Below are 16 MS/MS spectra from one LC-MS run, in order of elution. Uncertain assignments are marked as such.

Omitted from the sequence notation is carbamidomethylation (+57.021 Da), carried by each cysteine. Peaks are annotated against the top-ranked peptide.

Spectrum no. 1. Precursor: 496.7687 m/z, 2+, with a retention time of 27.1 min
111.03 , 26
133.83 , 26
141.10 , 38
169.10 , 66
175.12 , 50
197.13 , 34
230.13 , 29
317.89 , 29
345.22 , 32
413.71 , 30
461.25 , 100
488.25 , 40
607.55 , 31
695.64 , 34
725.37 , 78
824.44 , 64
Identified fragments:
ion	m/z
y1	175.12
y3	345.22
y6	725.37
y7	824.44
y8^2+	461.25
b2	169.10
a2	141.10
p-NH3^2+	488.25
internal-PV	197.13
Sequence: APVNHEGIR, 0.99
PTMs: none; Calculated mass: 991.5199 Da; Precursor error: +2.9 ppm; Protein: phosphoglucomutase (alpha-D-glucose-1,6-bisphosphate-dependent) (LOC112273514, A0A7I4FD23); Neutral mass: 991.523 Da; Residues whose order the peaks leave open: N4-E6, G7-I8

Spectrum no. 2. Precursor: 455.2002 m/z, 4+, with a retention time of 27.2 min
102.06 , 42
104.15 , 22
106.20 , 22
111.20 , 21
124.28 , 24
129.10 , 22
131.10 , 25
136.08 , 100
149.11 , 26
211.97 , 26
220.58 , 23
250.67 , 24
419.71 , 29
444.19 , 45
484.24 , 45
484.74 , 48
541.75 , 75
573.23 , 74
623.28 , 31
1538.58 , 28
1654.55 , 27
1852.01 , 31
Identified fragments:
ion	m/z
y7^2+	419.71
y8^2+	484.24
y9^2+	541.75
y10^2+	623.28
b4	444.19
b5	573.23
imm E	102.06
imm Y	136.08
y8^2+ isotope	484.74
Sequence: RDDGEYDEERPHGSR, 0.90
PTMs: none; Calculated mass: 1816.7725 Da; Precursor error: -0.4 ppm; Protein: Uncharacterized protein (LOC112276829, A0A2K1IGC6); Neutral mass: 1816.772 Da; Residues whose order the peaks leave open: R1-G4, E9-R15

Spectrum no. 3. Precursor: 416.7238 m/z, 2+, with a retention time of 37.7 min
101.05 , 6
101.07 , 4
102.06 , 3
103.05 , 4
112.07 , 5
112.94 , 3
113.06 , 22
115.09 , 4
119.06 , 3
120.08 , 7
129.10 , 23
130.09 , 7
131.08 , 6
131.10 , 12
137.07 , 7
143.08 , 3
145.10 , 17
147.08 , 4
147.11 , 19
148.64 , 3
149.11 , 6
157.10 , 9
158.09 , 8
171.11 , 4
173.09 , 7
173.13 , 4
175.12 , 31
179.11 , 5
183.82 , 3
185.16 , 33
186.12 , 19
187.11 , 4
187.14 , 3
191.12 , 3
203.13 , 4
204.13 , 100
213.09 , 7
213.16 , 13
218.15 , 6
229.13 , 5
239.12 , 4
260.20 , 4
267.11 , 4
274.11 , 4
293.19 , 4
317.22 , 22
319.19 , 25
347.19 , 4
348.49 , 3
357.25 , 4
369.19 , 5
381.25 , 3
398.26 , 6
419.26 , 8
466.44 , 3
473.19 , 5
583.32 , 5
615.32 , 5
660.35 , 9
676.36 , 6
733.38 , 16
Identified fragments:
ion	m/z
y1	147.11
y2	218.15
y3	347.19
y6	676.36
y7	733.38
b2	157.10
y1-NH3	130.09
a2	129.10
imm E	102.06
Sequence: VGDTIEAK, 0.85
PTMs: none; Calculated mass: 831.4338 Da; Precursor error: -0.9 ppm; Neutral mass: 831.433 Da; Residues whose order the peaks leave open: D3-I5

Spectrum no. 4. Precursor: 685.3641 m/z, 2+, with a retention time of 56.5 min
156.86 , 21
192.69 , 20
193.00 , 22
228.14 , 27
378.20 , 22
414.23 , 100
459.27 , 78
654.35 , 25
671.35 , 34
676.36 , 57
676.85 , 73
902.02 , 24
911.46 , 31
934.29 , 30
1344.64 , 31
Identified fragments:
ion	m/z
y4	459.27
y6	671.35
y7^2+	414.23
b2	228.14
b8	911.46
p-H2O^2+	676.36
p-NH3^2+	676.85
Sequence: QVTVDRPDVQGR, 0.90
PTMs: none; Calculated mass: 1368.7110 Da; Precursor error: +1.9 ppm; Neutral mass: 1368.714 Da; Residues whose order the peaks leave open: Q1-V2, T3-D5, P7-D8, V9-R12

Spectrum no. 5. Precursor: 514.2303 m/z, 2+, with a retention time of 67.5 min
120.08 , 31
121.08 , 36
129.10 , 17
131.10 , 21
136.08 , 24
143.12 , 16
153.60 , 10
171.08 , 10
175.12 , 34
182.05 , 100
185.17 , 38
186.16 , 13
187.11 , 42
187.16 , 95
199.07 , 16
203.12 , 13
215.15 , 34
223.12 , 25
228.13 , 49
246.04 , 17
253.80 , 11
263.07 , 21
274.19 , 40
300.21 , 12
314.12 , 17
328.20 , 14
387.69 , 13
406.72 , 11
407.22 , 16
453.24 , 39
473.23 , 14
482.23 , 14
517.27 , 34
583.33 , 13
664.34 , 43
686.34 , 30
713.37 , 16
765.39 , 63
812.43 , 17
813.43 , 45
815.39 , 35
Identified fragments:
ion	m/z
y1	175.12
y2	274.19
y4	517.27
y5	664.34
y6	765.39
b2	263.07
b2-CH4SO	199.07
imm F	120.08
Sequence: DM[+15.9949]TFNEVR, 0.90
PTMs: oxidation on M2; Calculated mass: 1026.4440 Da; Precursor error: +1.9 ppm; Protein: Uncharacterized protein (LOC112292938, A0A2K1JCE5); Neutral mass: 1026.446 Da; Residues whose order the peaks leave open: D1-M2, N5-E6

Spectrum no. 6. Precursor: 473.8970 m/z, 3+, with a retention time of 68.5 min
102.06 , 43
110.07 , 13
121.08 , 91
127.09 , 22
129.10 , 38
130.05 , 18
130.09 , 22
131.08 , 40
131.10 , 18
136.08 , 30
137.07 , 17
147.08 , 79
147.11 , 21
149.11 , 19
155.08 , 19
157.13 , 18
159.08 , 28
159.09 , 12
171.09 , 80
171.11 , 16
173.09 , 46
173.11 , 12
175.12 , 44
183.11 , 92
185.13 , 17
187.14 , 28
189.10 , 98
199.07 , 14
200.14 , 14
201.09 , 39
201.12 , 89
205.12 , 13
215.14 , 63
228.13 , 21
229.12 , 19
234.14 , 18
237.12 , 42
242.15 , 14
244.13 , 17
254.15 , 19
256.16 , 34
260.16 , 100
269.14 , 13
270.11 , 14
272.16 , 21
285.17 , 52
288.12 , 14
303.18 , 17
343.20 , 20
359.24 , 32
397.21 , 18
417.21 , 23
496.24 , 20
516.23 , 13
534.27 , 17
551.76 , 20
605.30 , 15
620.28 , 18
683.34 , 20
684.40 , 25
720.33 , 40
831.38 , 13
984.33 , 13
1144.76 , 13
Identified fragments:
ion	m/z
y1	147.11
y2	234.14
y3	397.21
y4	534.27
y5	605.30
y6	720.33
y7^2+	417.21
y9^2+	496.24
b2	229.12
b5	516.23
y1-H2O	129.10
y1-NH3	130.09
y10-H2O^2+	551.76
a1	102.06
a2	201.12
a3	272.16
internal-AES-H2O	270.11
internal-AES	288.12
imm H	110.07
imm Y	136.08
Sequence: EVAESALDAHYSK, 0.99
PTMs: none; Calculated mass: 1418.6678 Da; Precursor error: +1.0 ppm; Protein: Uncharacterized protein (LOC112295030, A0A2K1J055); Neutral mass: 1418.669 Da; Residues whose order the peaks leave open: E1-V2, A3-E4

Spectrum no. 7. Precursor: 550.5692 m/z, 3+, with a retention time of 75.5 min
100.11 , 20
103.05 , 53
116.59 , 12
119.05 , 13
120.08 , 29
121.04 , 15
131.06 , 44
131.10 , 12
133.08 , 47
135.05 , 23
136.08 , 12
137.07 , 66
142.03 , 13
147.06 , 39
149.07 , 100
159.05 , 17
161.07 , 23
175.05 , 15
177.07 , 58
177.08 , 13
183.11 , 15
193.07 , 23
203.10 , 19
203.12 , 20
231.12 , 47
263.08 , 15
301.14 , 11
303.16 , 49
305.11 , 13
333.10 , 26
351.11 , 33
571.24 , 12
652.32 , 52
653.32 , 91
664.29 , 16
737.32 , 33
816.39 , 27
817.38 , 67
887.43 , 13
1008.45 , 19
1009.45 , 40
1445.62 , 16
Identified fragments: nothing assigned
Sequence: no peptide assigned
Neutral mass: 1648.686 Da

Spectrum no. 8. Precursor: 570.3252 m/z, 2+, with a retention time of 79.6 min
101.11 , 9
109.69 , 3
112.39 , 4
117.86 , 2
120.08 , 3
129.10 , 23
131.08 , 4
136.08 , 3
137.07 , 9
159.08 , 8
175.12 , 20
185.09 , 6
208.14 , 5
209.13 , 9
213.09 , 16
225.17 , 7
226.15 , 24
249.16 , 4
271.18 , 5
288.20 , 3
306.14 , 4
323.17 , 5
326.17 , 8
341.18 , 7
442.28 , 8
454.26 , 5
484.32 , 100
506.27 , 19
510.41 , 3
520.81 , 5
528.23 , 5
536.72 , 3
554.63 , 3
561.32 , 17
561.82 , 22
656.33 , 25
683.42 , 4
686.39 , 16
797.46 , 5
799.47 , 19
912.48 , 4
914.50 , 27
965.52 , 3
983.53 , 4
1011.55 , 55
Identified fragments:
ion	m/z
y1	175.12
y2	288.20
y4	484.32
y6	686.39
y7	799.47
y8	914.50
y9	1011.55
y9^2+	506.27
b2	226.15
b3	341.18
b4	454.26
b6	656.33
b9	965.52
y2-NH3	271.18
b2-H2O	208.14
b2-NH3	209.13
b3-H2O	323.17
a1	101.11
p-H2O^2+	561.32
p-NH3^2+	561.82
internal-PD-CO	185.09
internal-PD	213.09
internal-PDL	326.17
internal-PDLSD	528.23
Sequence: KPDLSDPVLR, 0.99
PTMs: none; Calculated mass: 1138.6346 Da; Precursor error: +1.1 ppm; Protein: Cytochrome b6-f complex subunit 4 (petD, Q6YXR5); Neutral mass: 1138.636 Da; Residues whose order the peaks leave open: S5-D6, P7-V8

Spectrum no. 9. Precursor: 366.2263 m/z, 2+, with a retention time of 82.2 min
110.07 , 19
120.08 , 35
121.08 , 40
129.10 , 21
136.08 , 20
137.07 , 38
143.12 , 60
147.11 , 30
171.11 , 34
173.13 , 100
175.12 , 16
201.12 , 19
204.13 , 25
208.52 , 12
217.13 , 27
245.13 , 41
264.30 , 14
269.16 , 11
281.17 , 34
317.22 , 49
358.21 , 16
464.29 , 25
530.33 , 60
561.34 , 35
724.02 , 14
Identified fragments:
ion	m/z
y1	147.11
y3	317.22
y4	464.29
y5	561.34
y5^2+	281.17
b2	171.11
y1-H2O	129.10
y2-NH3	201.12
a2	143.12
internal-PF-CO	217.13
internal-PF	245.13
imm F	120.08
Sequence: LGPFVAK, 0.35; VAPFLGK, 0.35
Neutral mass: 730.438 Da

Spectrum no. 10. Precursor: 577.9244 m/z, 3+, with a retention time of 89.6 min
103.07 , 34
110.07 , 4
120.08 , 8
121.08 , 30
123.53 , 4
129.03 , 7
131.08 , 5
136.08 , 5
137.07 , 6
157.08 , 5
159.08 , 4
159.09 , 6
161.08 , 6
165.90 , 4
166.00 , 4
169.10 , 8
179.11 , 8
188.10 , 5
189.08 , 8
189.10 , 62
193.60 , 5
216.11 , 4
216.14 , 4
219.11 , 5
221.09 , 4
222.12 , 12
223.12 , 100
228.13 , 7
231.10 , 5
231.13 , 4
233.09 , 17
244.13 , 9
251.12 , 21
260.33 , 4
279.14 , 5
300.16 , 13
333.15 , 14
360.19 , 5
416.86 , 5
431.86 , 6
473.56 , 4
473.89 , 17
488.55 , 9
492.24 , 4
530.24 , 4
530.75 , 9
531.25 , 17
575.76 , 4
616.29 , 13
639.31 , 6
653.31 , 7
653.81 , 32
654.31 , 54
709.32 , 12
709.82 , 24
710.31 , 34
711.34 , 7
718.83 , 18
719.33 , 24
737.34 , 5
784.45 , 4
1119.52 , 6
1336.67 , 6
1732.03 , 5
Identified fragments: nothing assigned
Sequence: unassigned
Neutral mass: 1730.751 Da

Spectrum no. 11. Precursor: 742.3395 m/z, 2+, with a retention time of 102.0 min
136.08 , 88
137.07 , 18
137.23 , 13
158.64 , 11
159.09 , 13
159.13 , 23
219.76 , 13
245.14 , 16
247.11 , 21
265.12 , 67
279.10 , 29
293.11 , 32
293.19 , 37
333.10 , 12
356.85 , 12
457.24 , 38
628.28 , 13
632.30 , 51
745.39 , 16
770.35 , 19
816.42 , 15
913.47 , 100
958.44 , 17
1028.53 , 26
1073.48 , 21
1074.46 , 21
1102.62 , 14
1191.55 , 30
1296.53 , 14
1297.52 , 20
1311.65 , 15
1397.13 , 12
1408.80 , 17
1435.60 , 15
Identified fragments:
ion	m/z
y5	632.30
y6	745.39
y7	816.42
y8	913.47
y8^2+	457.24
y10	1191.55
b2	293.11
a2	265.12
internal-YD	279.10
imm Y	136.08
Sequence: EYYDPAIAEQER, 0.90
PTMs: none; Calculated mass: 1482.6627 Da; Precursor error: +1.2 ppm; Protein: STI1 domain-containing protein (LOC112288661, A0A2K1JVG5); Neutral mass: 1482.664 Da; Residues whose order the peaks leave open: E1-Y2, Y3-D4, A8-R12

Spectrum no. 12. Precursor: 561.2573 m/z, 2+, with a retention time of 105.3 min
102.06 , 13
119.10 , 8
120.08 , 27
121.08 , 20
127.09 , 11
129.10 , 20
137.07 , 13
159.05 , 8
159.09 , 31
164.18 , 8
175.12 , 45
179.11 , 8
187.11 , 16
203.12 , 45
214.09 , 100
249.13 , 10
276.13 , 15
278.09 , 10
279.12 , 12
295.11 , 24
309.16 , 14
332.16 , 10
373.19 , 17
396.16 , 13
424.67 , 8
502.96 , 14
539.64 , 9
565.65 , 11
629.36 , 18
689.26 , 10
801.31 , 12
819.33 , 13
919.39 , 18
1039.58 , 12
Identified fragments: nothing assigned
Sequence: unknown
Neutral mass: 1120.500 Da

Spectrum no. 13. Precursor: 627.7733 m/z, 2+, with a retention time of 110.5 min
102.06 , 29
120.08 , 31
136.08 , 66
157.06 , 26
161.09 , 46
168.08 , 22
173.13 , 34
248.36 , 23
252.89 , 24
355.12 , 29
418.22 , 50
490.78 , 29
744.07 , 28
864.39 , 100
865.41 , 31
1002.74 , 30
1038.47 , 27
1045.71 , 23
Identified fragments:
ion	m/z
y3	418.22
y7	864.39
y9	1038.47
a1	102.06
imm F	120.08
Sequence: ESSSPSFDWGR, 0.90
PTMs: none; Calculated mass: 1253.5313 Da; Precursor error: +0.6 ppm; Protein: DUF3054 domain-containing protein (LOC112283069, A0A2K1KFQ4); Neutral mass: 1253.532 Da; Residues whose order the peaks leave open: E1-S2, P5-D8, W9-R11

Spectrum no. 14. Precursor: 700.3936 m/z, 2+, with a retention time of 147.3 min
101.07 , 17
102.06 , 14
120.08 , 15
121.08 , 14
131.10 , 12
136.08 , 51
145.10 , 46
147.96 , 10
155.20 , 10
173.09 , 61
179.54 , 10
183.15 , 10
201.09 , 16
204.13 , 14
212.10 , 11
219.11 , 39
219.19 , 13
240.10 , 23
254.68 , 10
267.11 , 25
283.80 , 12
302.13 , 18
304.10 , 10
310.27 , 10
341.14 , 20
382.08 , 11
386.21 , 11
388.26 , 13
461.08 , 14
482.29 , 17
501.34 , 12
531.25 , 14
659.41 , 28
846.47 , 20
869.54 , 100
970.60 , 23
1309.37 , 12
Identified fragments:
ion	m/z
y2	204.13
y4	388.26
y5	501.34
y7	659.41
y9	869.54
y10	970.60
b2	173.09
b3	302.13
b5	531.25
a2	145.10
internal-AE	201.09
internal-PLSAI	482.29
imm Q	101.07
imm E	102.06
Sequence: TAEQTPLSAILAGK, 0.99
PTMs: none; Calculated mass: 1398.7718 Da; Precursor error: +0.6 ppm; Protein: Aldehyde dehydrogenase domain-containing protein (LOC112281305, A0A2K1KQU3); Neutral mass: 1398.773 Da; Residues whose order the peaks leave open: T1-A2, P6-L7, S8-A9, L11-A12, G13-K14

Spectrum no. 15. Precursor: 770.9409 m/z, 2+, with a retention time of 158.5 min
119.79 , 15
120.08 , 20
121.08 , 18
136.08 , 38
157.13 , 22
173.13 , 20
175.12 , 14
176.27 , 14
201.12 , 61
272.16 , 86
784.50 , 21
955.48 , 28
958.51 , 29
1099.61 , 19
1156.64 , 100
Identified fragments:
ion	m/z
y1	175.12
y8	784.50
y11	1099.61
y12	1156.64
b2	201.12
b3	272.16
a2	173.13
Sequence: SLAIGEADVALVVGAR, 0.90
PTMs: none; Calculated mass: 1539.8621 Da; Precursor error: +3.4 ppm; Protein: 2-hydroxyacyl-CoA lyase (LOC112279961, A9TV75); Neutral mass: 1539.867 Da; Residues whose order the peaks leave open: S1-L2, E6-D8, V9-A15

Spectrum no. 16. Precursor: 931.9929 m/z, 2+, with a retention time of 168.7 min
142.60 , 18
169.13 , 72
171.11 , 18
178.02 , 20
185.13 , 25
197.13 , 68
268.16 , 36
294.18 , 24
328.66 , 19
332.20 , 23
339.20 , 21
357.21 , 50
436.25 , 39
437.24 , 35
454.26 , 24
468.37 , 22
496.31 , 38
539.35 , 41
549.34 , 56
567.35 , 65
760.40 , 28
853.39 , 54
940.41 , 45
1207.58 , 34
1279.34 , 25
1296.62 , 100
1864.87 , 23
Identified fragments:
ion	m/z
y4	357.21
y13	1296.62
b2	185.13
b5	454.26
b6	567.35
y4-H2O	339.20
b5-H2O	436.25
b6-H2O	549.34
a6	539.35
internal-PVA	268.16
internal-PPLE	437.24
Sequence: LAAPTLPPLESEAESPVAA, 0.60
Neutral mass: 1861.971 Da

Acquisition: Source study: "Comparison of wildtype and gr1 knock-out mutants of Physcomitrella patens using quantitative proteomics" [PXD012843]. The biological source of the sample is Physcomitrium patens. The digest was prepared with trypsin. The fragmentation method was HCD, and the measurements were made on Q Exactive.